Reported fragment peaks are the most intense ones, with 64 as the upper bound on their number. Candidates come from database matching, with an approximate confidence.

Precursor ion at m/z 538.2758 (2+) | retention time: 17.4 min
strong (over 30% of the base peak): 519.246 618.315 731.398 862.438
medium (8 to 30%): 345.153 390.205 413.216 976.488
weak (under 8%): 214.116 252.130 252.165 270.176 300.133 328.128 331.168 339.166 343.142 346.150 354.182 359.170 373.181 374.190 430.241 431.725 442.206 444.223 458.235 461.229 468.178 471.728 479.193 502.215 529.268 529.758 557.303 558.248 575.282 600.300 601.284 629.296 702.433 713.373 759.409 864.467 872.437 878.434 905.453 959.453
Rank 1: VNMIVENTR (99%)
Modified residues: none; Formula: C44H78N14O15S; Theoretical neutral mass: 1074.5492 Da; Intensity explained: 85%; Backbone bonds with an ion: 6 of 8; Order not shown by the fragments: N7-R9
Explained peaks:
m/z 214.12: b2
m/z 328.13: b3-NH3
m/z 345.15: b3
m/z 359.17: internal-NMI
m/z 373.18: y3-NH3
m/z 390.21: y3
m/z 430.24: a4
m/z 431.73: y7++
m/z 458.24: b4
m/z 502.22: y4-NH3
m/z 519.25: y4
m/z 529.27: p-H2O++
m/z 529.76: p-NH3++
m/z 557.30: b5
m/z 600.30: y5-H2O
m/z 601.28: y5-NH3
m/z 618.32: y5
m/z 731.40: y6
m/z 862.44: y7
m/z 959.45: y8-NH3
m/z 976.49: y8

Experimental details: Cleaved with trypsin.